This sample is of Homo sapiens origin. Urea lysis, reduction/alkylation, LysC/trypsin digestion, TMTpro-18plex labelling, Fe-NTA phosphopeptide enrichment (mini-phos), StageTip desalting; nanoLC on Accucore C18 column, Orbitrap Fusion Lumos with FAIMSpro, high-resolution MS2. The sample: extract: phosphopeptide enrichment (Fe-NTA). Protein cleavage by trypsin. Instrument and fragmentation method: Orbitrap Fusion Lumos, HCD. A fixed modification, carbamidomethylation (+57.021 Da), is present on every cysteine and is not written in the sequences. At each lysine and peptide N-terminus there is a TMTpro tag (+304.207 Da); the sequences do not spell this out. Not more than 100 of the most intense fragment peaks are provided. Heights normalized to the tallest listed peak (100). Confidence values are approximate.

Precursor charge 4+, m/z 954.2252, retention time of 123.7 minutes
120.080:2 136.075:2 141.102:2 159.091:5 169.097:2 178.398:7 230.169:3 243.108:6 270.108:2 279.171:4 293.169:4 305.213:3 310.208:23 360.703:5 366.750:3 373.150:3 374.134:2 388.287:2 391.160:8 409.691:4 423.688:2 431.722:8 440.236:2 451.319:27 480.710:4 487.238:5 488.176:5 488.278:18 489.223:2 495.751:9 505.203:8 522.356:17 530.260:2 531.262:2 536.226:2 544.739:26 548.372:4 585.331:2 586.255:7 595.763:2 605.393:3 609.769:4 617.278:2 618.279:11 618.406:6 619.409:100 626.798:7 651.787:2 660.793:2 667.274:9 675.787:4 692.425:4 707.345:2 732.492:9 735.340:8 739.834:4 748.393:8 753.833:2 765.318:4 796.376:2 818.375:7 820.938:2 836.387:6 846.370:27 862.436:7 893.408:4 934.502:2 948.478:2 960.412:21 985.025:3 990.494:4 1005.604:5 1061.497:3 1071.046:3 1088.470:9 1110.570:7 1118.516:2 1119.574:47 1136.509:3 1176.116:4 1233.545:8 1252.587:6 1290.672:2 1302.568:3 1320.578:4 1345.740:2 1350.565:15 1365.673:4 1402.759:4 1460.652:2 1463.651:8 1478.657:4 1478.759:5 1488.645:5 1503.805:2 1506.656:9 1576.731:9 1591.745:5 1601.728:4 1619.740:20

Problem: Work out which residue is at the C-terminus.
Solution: K, that is, lysine.

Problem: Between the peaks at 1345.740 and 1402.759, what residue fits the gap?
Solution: The match is glycine (G): gap 57.019, residue mass 57.021.

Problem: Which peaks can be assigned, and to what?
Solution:
y1: 451.319
y2: 522.356
y3: 619.409
y3(2+): 310.208
y4: 732.492
y4(2+): 366.750
y6: 1005.604
y10: 1345.740
y11: 1402.759
y12: 1503.805
y13(2+): 820.938
y16(2+): 934.502
y17(2+): 985.025
y19(2+): 1071.046
y20(2+): 1119.574
y21(2+): 1176.116
b3: 586.255
b5: 846.370
b6: 960.412
b7: 1088.470
b9: 1350.565
b10: 1463.651
b11: 1576.731
y20-18(2+): 1110.570
b3-98: 488.278
b4-98: 585.331
b5-98: 748.393
b6-98: 862.436
b7-98: 990.494
b9-98: 1252.587
b10-98: 1365.673
b11-98: 1478.759
a5: 818.375
PA-28 internal: 141.102
PA internal: 169.097
NQ internal: 243.108
PGD internal: 270.108
QFD internal: 391.160
NQFD internal: 505.203
PYNQFD internal: 765.318
imm. F: 120.080
imm. Y: 136.075
imm. W: 159.091
cleaved tag: 305.213

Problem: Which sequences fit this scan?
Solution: GGS[+79.9663]PYNQFDIIPGDTLGGHTGPAGDSWLPAK
Assignment confidence: 0.99

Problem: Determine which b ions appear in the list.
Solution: b3, b5, b6, b7, b9, b10 and b11.